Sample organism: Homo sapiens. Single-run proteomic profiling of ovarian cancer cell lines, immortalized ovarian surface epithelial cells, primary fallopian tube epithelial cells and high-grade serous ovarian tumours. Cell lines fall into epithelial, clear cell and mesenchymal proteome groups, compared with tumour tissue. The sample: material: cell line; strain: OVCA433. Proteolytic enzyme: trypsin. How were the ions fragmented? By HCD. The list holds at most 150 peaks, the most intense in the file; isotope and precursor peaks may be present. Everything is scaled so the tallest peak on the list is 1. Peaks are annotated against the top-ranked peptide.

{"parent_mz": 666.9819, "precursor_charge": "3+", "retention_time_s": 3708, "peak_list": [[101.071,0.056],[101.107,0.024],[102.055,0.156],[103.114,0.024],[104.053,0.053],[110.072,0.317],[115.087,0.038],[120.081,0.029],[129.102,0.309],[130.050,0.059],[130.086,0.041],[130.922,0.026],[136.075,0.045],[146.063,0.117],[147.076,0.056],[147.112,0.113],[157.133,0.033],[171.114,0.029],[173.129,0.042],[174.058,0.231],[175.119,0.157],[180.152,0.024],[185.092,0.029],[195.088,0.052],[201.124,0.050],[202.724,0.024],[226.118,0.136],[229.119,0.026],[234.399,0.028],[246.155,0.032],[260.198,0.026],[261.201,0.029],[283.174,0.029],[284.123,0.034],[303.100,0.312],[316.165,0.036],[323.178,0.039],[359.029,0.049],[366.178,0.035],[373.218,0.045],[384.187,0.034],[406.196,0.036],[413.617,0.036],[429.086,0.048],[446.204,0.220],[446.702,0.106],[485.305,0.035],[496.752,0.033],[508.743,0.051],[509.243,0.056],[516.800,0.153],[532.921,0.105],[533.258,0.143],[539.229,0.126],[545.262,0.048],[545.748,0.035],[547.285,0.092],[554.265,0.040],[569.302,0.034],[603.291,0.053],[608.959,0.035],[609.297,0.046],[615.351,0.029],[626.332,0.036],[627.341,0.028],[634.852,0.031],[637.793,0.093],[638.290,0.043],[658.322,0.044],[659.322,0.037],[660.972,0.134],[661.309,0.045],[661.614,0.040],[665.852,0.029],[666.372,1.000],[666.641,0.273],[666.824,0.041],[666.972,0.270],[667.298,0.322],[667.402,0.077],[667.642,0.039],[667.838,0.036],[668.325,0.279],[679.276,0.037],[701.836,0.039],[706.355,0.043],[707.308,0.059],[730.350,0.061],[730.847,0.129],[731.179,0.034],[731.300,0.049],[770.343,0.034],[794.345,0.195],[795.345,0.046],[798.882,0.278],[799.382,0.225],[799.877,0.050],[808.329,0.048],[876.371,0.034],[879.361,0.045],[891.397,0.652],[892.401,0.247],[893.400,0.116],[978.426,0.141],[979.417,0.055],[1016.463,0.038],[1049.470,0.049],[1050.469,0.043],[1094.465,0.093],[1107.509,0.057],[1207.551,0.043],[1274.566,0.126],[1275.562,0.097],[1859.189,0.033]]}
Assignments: y1 at 175.119, y3 at 373.218, y5 at 547.285, y6 at 707.308, y7 at 794.345, y8 at 891.397, y8^2 at 446.204, y9 at 978.426, y10 at 1049.470, y15^2 at 798.882, b14^2 at 770.343, prec-H2O^3 at 660.972, int(GKP) at 283.174, int(EVH) at 366.178, immonium K at 101.107, immonium E at 102.055, immonium M at 104.053, immonium H at 110.072, y8^2 M+1 at 446.702, prec-H2O^3 M+1 at 661.309, y7 M+1 at 795.345, y15^2 M+1 at 799.382, y15^2 M+2 at 799.877, y8 M+1 at 892.401, y8 M+2 at 893.400, y10 M+1 at 1050.469
Rank 1: (+43.01)-MEVHGKPKASPSC(+57.02)SSPTR
Confidence in the match: 90%
Other candidates: none in contention
Chemical formula: C81H135N27O28S2 | Precursor error: -8.6 ppm | Intensity explained: 33% | Protein's organism: Homo sapiens | Observed mass: 1997.924 Da | Residues whose order the peaks leave open: M1-V3, H4-K8, P16-T17